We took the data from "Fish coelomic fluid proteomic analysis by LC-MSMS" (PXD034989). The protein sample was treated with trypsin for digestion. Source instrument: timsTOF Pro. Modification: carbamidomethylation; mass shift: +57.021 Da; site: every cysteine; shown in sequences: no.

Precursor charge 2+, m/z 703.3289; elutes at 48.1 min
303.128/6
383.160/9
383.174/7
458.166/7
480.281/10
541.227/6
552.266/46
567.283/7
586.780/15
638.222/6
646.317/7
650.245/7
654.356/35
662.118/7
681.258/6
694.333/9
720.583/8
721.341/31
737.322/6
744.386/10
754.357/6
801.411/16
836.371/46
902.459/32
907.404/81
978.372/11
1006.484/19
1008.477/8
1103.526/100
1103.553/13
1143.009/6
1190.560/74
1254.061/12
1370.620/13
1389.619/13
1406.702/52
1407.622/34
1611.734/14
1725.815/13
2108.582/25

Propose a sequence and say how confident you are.
TNSPVADCSLWR
Confidence: 99%

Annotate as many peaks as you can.
b3 303.128; y9 2+ 552.266; y10-H2O 2+ 586.780; y5 721.341; y6 836.371; y7 907.404; y9 1103.526; y10 1190.560

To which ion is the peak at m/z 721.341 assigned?
Ion y5 is the peak at m/z 721.341: the last 5 residues (CSLWR), charge 1+.